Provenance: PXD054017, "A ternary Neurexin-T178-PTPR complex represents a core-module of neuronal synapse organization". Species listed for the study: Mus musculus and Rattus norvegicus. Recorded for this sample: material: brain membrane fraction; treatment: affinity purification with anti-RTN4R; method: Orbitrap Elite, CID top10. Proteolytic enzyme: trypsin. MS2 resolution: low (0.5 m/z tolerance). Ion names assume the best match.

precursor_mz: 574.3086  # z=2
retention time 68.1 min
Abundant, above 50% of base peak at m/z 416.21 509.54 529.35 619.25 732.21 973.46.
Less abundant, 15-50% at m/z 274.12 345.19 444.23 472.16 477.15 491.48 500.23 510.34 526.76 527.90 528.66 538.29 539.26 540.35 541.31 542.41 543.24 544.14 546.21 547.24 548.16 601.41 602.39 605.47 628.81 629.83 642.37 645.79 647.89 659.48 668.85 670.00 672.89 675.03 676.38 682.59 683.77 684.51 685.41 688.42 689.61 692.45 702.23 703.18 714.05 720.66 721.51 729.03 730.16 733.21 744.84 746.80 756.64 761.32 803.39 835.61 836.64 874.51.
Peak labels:
- y2, 274.12
- y3, 345.19
- y4, 416.21
- a4 or y8-H2O^2, 444.23
- b4, 472.16
- y5, 529.35
- b5, 619.25
- y6, 676.38
- b6, 732.21
- b6 iso1, 733.21
- b7, 803.39
- b8, 874.51
- b9, 973.46
Plausible peptides: {"(+27.99)-LTDNFIAAVR": "probable"}
PTMs: formylation on the N-terminus
Bonds covered: 6 of 9
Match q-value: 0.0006
Measured neutral mass: 1146.603 Da